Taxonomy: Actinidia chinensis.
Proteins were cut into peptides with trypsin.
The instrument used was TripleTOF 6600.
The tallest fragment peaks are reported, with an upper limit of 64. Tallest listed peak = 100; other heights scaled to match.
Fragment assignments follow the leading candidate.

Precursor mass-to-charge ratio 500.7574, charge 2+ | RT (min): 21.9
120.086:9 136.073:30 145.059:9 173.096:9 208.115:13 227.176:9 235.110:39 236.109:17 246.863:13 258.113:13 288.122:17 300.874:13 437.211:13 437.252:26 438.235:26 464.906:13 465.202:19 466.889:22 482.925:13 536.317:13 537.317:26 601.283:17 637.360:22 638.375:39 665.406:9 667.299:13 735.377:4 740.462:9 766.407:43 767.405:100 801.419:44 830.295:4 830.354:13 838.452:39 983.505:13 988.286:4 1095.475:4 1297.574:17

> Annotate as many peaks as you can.
437.252 y3, 536.317 y4, 637.360 y5, 766.407 y6, 235.110 b2, 465.202 b4, 136.073 immonium Y

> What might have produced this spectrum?
YAETVVYR (very strong, 99%)

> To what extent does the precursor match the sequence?
The theoretical m/z is 500.7585, which gives an error of -2.3 ppm.